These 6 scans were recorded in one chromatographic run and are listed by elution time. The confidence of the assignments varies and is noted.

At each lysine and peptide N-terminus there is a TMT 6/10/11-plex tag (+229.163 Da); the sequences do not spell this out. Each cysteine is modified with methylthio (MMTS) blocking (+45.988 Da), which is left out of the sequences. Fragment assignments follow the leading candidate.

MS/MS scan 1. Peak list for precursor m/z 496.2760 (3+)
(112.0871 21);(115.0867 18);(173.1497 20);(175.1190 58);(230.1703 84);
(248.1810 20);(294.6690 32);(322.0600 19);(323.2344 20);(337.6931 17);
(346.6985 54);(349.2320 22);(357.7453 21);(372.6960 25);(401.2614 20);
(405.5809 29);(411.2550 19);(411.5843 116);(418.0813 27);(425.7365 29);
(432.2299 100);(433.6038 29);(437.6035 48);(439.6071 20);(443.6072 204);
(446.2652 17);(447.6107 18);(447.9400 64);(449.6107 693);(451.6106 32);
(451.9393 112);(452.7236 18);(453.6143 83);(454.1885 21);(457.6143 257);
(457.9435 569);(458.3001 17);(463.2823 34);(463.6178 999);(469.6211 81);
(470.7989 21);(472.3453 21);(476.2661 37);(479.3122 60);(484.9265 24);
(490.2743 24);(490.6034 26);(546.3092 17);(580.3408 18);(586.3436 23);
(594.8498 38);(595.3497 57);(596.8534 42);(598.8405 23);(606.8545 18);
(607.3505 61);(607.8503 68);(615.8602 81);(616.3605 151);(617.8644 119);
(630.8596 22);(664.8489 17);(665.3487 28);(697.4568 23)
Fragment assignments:
175.1190  y_1 +R
323.2344  y_3++ +LK
432.2299  b_2 +SD
294.6690  b_3++ +R
357.7453  y_4-H3PO4++
401.2614  y_5-H3PO4++
479.3122  y_6-H3PO4++
372.6960  b_5-H3PO4++
463.6178  p-H3PO4+++
490.2743  p-H2O+++
490.6034  p-NH3+++
112.0871  imm. R-NH3
230.1703  whole tag
Possible peptides:
1) SDRSS(ph)LKR 80%
2) SDRS(ph)SLKR 15%
Source protein: IQ motif and SEC7 domain-containing protein 1 (Iqsec1, Q8R0S2)

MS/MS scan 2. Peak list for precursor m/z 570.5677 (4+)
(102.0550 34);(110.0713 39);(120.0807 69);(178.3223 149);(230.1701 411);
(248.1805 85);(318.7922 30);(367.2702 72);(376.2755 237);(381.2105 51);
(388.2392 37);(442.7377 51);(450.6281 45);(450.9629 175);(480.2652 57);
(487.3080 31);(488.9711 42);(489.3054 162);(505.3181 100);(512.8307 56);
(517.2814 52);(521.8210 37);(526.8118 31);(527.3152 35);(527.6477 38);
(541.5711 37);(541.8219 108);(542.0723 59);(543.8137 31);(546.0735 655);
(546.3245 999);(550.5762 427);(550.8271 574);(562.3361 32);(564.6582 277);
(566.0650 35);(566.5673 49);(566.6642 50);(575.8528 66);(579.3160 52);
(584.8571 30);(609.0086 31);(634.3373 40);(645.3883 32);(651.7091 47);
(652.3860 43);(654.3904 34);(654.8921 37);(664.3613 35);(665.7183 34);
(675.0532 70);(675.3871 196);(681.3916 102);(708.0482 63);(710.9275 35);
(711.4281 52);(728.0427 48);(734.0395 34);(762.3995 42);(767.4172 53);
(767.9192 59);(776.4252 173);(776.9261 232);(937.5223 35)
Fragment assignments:
376.2755  y_1 +K
367.2702  y_2++ +K
512.8307  y_4++ +QY
480.2652  b_2 +YS
634.3373  b_4 +PG
762.3995  b_5 +Q
575.8528  y_6-H3PO4++
579.3160  b_9-H3PO4++
546.0735  p-H3PO4++++
566.0650  p-H2O++++
230.1701  whole tag
546.3245  p-H3PO4++++ isotope
Possible peptides:
1) YSPGQLRGS(ph)QYKK 98%
Error: -1.2 ppm | Bond coverage: 6 of 12 | Source protein: Matrix-remodeling-associated protein 7 (Mxra7, Q9CZH7)

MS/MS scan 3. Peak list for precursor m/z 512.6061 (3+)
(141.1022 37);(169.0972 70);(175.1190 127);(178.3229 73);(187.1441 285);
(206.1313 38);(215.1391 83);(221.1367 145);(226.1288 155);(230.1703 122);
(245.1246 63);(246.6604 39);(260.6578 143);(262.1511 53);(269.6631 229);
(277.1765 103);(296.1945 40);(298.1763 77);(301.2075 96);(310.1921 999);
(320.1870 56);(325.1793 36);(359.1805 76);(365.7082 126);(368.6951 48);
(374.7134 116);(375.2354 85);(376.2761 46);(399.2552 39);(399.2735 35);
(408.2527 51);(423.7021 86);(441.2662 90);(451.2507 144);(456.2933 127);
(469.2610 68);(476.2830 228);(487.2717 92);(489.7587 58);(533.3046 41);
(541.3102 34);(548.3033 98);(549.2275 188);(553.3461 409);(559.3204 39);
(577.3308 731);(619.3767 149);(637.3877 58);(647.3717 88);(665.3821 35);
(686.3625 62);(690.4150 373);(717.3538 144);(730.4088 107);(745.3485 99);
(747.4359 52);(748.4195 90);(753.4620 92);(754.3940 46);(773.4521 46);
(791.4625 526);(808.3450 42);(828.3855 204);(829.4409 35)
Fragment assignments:
175.1190  y_1 +R
456.2933  y_4 +PLA
553.3461  y_5 +P
277.1765  y_5++
753.4620  y_7 +SL
476.2830  y_9++ +PT
487.2717  b_3-H3PO4
230.1703  whole tag
Possible peptides:
1) TSS(ph)PTSLPPLAR 65%
2) TS(ph)SPTSLPPLAR 15%

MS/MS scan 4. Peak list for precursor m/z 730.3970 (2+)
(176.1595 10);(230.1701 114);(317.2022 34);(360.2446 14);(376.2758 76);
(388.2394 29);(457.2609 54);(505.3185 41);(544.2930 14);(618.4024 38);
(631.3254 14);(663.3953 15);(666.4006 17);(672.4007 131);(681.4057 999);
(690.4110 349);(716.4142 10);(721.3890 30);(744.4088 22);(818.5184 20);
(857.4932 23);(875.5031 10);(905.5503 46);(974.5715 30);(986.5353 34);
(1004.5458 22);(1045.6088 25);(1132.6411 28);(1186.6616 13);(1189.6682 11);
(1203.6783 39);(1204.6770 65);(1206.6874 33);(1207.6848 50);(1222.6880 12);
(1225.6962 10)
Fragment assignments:
376.2758  y_1 +K
505.3185  y_2 +E
618.4024  y_3 +L
818.5184  y_5 +SL
905.5503  y_6 +S
317.2022  b_1 +S
388.2394  b_2 +A
974.5715  y_7-H3PO4
1045.6088  y_8-H3PO4
457.2609  b_3-H3PO4
544.2930  b_4-H3PO4
631.3254  b_5-H3PO4
744.4088  b_6-H3PO4
857.4932  b_7-H3PO4
986.5353  b_8-H3PO4
360.2446  a_2
681.4057  p-H3PO4++
721.3890  p-H2O++
230.1701  whole tag
Possible peptides:
1) SAS(ph)SSLLEK 98%
Error: +4.0 ppm | Bond coverage: 7 of 8 | Source protein: Protein phosphatase 1 regulatory subunit 12C (Ppp1r12c, Q3UMT1)

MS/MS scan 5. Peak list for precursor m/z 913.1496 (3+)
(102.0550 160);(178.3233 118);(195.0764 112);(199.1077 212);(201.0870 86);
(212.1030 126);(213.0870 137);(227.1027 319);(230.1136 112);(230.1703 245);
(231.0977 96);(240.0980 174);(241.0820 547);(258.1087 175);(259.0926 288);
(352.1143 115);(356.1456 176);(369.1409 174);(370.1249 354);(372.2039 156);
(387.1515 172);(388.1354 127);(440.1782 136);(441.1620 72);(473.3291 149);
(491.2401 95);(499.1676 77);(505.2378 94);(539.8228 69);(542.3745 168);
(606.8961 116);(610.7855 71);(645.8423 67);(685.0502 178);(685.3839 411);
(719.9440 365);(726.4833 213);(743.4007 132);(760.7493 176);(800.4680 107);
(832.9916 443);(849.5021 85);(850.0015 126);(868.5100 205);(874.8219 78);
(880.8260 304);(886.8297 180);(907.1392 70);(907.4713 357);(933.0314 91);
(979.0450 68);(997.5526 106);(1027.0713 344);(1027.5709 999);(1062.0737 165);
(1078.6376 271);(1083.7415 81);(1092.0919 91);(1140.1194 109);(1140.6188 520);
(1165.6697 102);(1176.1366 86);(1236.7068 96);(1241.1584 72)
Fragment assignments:
1078.6376  y_10
539.8228  y_10++
1165.6697  y_11 +S
1236.7068  y_12 +A
505.2378  b_8++
610.7855  b_10++ +PN
1027.0713  y_21-H3PO4++
743.4007  b_6-H3PO4
372.2039  b_6-H3PO4++
645.8423  b_12-H3PO4++
907.1392  p-H2O+++
907.4713  p-NH3+++
230.1703  whole tag
Possible peptides:
1) GSGRSS(ph)PAPNPALASPGPAQLQLVR 65%
2) GSGRS(ph)SPAPNPALASPGPAQLQLVR 15%
3) GS(ph)GRSSPAPNPALASPGPAQLQLVR 10%
Source protein: KN motif and ankyrin repeat domain-containing protein 3 (Kank3, Q9Z1P7)

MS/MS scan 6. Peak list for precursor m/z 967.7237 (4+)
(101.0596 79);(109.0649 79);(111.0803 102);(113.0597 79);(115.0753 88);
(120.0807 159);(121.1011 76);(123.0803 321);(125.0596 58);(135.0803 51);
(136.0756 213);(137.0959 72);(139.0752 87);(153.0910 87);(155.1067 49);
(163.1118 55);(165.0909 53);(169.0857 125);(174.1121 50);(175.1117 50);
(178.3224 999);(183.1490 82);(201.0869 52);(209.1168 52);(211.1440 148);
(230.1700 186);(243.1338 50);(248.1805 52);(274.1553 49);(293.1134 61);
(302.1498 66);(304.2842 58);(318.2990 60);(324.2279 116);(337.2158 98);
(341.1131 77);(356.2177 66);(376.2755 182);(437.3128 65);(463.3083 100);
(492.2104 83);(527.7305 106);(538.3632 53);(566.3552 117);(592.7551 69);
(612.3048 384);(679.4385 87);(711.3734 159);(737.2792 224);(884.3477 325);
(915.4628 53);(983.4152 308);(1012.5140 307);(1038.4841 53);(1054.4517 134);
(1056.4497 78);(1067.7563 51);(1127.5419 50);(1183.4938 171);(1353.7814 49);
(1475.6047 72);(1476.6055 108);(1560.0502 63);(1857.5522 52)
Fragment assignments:
376.2755  y_1 +K
463.3083  y_2 +S
612.3048  y_3 +C
711.3734  y_4 +V
915.4628  y_6 +GF
1012.5140  y_7 +P
1127.5419  y_8 +D
737.2792  b_4
884.3477  b_5 +F
983.4152  b_6 +V
1054.4517  b_7 +A
1183.4938  b_8 +E
1475.6047  b_10 +YE
302.1498  PGF internal
324.2279  PLL internal
356.2177  LLE internal
437.3128  PLLL internal
566.3552  PLLLE internal
679.4385  PLLLEI internal
120.0807  imm. F
136.0756  imm. Y
230.1700  whole tag
1476.6055  b_10 isotope
Possible peptides:
1) QCDDFVAEYEPLLLEILVEVM(ox)DPGFVCSK 90%
Error: +1.3 ppm | Bond coverage: 13 of 28 | Source protein: Prosaposin (Psap, Q61207)

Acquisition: The sample originates from Mus musculus. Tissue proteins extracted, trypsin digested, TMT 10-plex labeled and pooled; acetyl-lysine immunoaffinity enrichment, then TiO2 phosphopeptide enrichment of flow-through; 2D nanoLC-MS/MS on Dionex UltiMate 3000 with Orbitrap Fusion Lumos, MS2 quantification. Digest: trypsin. The measurements were made on Orbitrap Fusion Lumos.